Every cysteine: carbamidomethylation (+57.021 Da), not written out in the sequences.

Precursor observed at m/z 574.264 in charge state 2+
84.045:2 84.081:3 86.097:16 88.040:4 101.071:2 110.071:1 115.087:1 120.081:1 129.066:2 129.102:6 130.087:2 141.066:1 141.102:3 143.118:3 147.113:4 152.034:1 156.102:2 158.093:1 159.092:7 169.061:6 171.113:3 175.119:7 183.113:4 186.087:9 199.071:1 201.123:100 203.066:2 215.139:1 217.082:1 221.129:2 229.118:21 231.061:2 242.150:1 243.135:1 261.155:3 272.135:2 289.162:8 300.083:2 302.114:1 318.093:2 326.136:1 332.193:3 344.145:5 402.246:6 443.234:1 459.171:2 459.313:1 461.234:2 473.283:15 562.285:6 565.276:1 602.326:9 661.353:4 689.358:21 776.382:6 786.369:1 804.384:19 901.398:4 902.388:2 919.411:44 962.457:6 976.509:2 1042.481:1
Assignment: DLDDSEAINR
Reliability: confident, 99%
Bonds covered: 8 of 9
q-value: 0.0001
Measured neutral mass: 1146.513 Da
Peak labels:
84.045 2 Imm-E-H2O
84.081 3 ?
86.097 16 Imm-L/I
88.040 4 a1
101.071 2 ?
110.071 1 ?
115.087 1 ?
120.081 1 ?
129.066 2 ?
129.102 6 ?
130.087 2 ?
141.066 1 ?
141.102 3 ?
143.118 3 ?
147.113 4 ?
152.034 1 ?
156.102 2 ?
158.093 1 y1-NH3
159.092 7 ?
169.061 6 ?
171.113 3 ?
175.119 7 y1
183.113 4 ?
186.087 9 ?
199.071 1 internal SE-H2O
201.123 100 a2
203.066 2 internal DS
215.139 1 ?
217.082 1 internal SE
221.129 2 ?
229.118 21 b2
231.061 2 internal DD
242.150 1 ?
243.135 1 ?
261.155 3 ?
272.135 2 y2-NH3
289.162 8 y2
300.083 2 internal DDS-H2O
302.114 1 ?
318.093 2 internal DDS
326.136 1 b3-H2O
332.193 3 ?
344.145 5 b3
402.246 6 y3
443.234 1 ?
459.171 2 b4
459.313 1 ?
461.234 2 ?
473.283 15 y4
562.285 6 ?
565.276 1 ?
602.326 9 y5
661.353 4 ?
689.358 21 y6
776.382 6 ?
786.369 1 y7-H2O
804.384 19 y7
901.398 4 y8-H2O
902.388 2 y8-NH3
919.411 44 y8
962.457 6 ?
976.509 2 ?
1042.481 1 ?

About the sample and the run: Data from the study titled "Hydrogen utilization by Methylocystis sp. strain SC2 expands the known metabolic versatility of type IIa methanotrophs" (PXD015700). Origin (species): Methylocystis hydrogenophila. Conditions of this sample: strain: SC2; material: cells. The proteins underwent trypsin digestion. The measurements were made on Q Exactive.